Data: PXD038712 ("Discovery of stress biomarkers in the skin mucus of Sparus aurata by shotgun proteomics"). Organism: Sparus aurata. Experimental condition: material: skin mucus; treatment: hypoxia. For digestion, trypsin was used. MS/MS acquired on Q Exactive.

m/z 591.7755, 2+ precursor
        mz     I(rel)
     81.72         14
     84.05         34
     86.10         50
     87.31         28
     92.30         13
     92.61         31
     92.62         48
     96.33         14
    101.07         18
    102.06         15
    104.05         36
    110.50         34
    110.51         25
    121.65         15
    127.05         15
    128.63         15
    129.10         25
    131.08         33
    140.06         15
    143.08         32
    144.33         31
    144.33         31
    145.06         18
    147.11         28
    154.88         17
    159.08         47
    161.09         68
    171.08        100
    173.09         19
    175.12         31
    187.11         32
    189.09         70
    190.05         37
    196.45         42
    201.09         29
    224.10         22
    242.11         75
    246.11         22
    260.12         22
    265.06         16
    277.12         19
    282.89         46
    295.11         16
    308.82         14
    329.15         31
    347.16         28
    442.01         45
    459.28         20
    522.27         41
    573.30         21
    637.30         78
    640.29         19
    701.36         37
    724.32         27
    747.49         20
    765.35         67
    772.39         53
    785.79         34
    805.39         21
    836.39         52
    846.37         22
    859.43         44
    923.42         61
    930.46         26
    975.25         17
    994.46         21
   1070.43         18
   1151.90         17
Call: TSASAQDSM[Oxidation]IR
Match confidence: 0.99
Modified residues: oxidation on M9; Error: +1.5 ppm; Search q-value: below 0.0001; Species: Sparus aurata; Stretches of unproven order: T1-S2, S8-I10
Fragment assignments:
  171.08 b2-H2O
  637.30 y5
  242.11 b3-H2O
  189.09 b2
  161.09 a2
  765.35 y6
  923.42 y8
  772.39 y7-CH4SO
  836.39 y7
  86.10 imm L/I
  859.43 y8-CH4SO
  522.27 y4
  701.36 y6-CH4SO
  104.05 imm M
  84.05 imm Q-NH3
  329.15 b4-H2O
  175.12 y1
  347.16 b4
  930.46 y9-CH4SO
  260.12 b3
  246.11 int SAS
  994.46 y9
  573.30 y5-CH4SO
  101.07 imm Q